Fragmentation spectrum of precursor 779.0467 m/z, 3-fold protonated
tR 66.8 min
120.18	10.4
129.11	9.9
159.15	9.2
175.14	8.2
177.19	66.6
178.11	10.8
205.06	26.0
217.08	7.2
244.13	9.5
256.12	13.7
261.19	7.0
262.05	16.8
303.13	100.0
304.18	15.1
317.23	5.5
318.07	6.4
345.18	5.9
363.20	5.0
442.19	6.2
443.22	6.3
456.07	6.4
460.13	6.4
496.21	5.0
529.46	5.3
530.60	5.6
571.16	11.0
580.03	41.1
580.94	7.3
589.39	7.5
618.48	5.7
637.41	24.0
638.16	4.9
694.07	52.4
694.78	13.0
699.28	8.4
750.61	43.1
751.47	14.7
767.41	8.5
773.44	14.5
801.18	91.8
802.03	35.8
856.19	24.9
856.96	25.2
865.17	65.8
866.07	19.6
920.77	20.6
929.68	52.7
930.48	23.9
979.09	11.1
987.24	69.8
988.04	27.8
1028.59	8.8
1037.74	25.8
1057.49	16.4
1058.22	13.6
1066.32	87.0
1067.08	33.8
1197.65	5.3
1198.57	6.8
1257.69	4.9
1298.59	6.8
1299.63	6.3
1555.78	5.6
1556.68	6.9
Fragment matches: y1 at 175.14, y2 at 303.13, y10²⁺ at 580.03, y11²⁺ at 637.41, y12²⁺ at 694.07, y13²⁺ at 750.61, y14²⁺ at 801.18, y15²⁺ at 865.17, y16²⁺ at 929.68, y17²⁺ at 987.24, y18²⁺ at 1037.74, y19²⁺ at 1066.32, b2 at 205.06, b3 at 262.05, b4 at 363.20, b11²⁺ at 589.39, y15-H2O²⁺ at 856.19, y18-H2O²⁺ at 1028.59, b3-H2O at 244.13, b4-H2O at 345.18, b5-H2O at 460.13, a2 at 177.19, y16-H2O²⁺ or y16-NH3²⁺ at 920.77, y19-NH3²⁺ or y19-H2O²⁺ at 1057.49, parent-H2O³⁺ at 773.44, imm. F at 120.18
Call: GFGTDEQTIIDVVANRSNDQR, probability 99%
Theoretical neutral mass: 2334.1200 Da | Mass error: -0.7 ppm | Intensity explained: 68%

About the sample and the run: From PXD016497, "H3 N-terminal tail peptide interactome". The sample under study is from Xenopus laevis. Peptides were produced with trypsin as the protease. Which instrument and fragmentation? Orbitrap Fusion and HCD. Fragment m/z values are accurate only to about 0.5.